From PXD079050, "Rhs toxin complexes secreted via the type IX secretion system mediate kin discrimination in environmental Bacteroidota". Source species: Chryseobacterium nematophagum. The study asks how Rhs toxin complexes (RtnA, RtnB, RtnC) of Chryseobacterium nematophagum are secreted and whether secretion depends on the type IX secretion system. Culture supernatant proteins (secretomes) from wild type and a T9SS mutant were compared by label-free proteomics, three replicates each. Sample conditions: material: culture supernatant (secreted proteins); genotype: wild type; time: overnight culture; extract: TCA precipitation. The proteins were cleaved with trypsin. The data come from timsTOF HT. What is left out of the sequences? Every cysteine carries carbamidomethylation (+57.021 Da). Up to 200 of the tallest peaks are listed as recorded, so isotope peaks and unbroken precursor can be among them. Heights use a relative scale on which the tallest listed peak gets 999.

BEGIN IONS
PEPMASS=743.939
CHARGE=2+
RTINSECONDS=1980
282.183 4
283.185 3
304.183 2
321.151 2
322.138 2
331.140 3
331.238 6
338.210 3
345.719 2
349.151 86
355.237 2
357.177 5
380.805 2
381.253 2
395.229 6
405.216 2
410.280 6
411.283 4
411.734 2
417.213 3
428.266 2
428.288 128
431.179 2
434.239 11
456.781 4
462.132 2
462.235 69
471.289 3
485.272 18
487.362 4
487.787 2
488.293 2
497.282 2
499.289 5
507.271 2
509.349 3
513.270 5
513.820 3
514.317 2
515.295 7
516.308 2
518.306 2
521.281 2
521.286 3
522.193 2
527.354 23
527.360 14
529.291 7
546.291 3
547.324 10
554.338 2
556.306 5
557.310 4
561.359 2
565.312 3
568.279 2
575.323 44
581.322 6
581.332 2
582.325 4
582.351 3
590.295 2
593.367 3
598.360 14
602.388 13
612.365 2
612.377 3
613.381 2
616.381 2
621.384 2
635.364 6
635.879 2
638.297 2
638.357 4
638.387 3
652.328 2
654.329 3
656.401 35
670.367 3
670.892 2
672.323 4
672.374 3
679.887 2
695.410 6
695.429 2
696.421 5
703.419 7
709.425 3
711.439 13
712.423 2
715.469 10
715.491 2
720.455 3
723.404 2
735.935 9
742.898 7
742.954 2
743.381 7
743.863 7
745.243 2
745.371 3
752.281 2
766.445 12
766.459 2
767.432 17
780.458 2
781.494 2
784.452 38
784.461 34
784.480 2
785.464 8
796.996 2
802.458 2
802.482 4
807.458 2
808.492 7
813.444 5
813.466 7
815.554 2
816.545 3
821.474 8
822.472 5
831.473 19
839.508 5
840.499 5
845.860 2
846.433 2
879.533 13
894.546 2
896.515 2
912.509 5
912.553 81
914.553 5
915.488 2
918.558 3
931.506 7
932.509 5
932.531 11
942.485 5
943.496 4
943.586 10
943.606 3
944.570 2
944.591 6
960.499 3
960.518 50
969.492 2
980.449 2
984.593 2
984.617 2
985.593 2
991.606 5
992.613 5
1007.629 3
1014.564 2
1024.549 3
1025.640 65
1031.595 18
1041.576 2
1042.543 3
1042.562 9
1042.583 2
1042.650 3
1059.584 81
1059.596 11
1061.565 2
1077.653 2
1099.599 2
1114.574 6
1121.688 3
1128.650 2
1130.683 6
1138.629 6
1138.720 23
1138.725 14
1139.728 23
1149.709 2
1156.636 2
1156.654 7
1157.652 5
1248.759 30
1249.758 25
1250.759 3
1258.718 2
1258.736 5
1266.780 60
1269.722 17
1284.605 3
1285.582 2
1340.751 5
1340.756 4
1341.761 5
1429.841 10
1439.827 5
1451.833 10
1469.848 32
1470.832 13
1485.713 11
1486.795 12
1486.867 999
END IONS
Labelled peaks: 331.238 is y3, 428.288 is y4, 527.354 is y5, 656.401 is y6, 784.452 is y7, 912.553 is y8, 456.781 is y8^2, 1025.640 is y9, 1138.720 is y10, 1266.780 is y11, 1429.841 is y12, 349.151 is b3, 462.235 is b4, 575.323 is b5, 703.419 is b6, 831.473 is b7, 960.518 is b8, 1059.584 is b9, 1156.636 is b10, 1269.722 is b11, 635.364 is b11^2, 1340.756 is b12, 410.280 is y4-H2O, 638.387 is y6-H2O, 766.445 is y7-H2O, 767.432 is y7-NH3, 894.546 is y8-H2O, 1007.629 is y9-H2O, 1121.688 is y10-NH3, 1248.759 is y11-H2O, 331.140 is b3-H2O, 813.466 is b7-H2O, 1041.576 is b9-H2O, 1042.562 is b9-NH3, 521.286 is b9-H2O^2, 1138.629 is b10-H2O, 434.239 is a4, 547.324 is a5, 1031.595 is a9, 1128.650 is a10, 1486.867 is prec, 282.183 is int. PLA, 355.237 is int. QII, 357.177 is int. QEV, 405.216 is int. YQI, 485.272 is int. KQEV, 499.289 is int. IKQE, 411.283 is y4-H2O isotope, 1042.583 is b9-H2O isotope, 1139.728 is y10 isotope, 1249.758 is y11-H2O isotope, 1250.759 is y11-H2O 2nd isotope, 1341.761 is b12 isotope
Proposed sequence: GYQIIKQEVPLAK 99%
PTMs: none; Cleavages seen: 12 of 12; Measured neutral mass: 1485.863 Da; Order taken from the database: none